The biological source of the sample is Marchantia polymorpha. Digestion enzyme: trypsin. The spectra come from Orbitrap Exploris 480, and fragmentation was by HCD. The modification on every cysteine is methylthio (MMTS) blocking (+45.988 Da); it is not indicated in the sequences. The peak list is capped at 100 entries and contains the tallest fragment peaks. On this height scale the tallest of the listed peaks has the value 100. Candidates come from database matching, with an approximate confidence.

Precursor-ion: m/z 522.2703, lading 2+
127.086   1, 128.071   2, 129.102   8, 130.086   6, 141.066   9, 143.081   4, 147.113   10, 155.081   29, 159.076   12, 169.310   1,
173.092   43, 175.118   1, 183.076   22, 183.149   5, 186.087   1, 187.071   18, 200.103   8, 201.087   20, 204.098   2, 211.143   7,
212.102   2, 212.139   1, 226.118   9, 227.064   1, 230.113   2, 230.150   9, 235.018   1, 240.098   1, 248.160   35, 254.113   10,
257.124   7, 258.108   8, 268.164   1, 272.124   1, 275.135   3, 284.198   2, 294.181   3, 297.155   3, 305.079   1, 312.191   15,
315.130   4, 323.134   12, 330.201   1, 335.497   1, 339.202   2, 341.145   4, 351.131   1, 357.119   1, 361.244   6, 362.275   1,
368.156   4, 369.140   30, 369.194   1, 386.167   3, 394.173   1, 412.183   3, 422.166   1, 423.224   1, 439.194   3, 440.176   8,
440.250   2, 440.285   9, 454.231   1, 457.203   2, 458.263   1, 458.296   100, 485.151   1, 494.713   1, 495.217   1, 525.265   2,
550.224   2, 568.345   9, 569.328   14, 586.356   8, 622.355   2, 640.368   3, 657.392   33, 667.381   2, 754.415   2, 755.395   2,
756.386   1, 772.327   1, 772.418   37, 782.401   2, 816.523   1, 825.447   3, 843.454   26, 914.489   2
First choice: EAADAQPLTK (0.99)
Mods: none | Chemical formula: C44H74N12O17 | Calculated mass: 1042.5295 Da | Mass error: -3.3 ppm | Explained intensity: 82% | Bond coverage: 9 of 9 | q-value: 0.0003 | Protein: Uncharacterized protein (AXG93_3040s1360, A0A176VZT5) | Protein positions: 341-350
Ion assignments: 129.102: y1-H2O, 130.086: y1-NH3, 143.081: int. AA, 147.113: y1, 159.076: int. AD-CO, 173.092: a2, 183.076: b2-H2O, 183.149: int. PL-CO, 187.071: int. AD, 200.103: int. AQ, 201.087: b2, 211.143: int. PL, 226.118: int. QP, 230.150: y2-H2O, 248.160: y2, 254.113: b3-H2O, 258.108: int. AAD, 272.124: b3, 294.181: int. PLT-H2O, 297.155: int. AQP, 312.191: int. PLT, 315.130: int. DAQ, 339.202: int. QPL, 361.244: y3, 369.140: b4-H2O, 386.167: int. ADAQ, 412.183: int. DAQP, 440.176: b5-H2O, 440.250: int. QPLT, 440.285: y4-H2O, 458.296: y4, 568.345: y5-H2O, 569.328: y5-NH3, 586.356: y5, 640.368: y6-NH3, 657.392: y6, 754.415: y7-H2O, 755.395: y7-NH3, 772.418: y7, 825.447: y8-H2O, 843.454: y8, 914.489: y9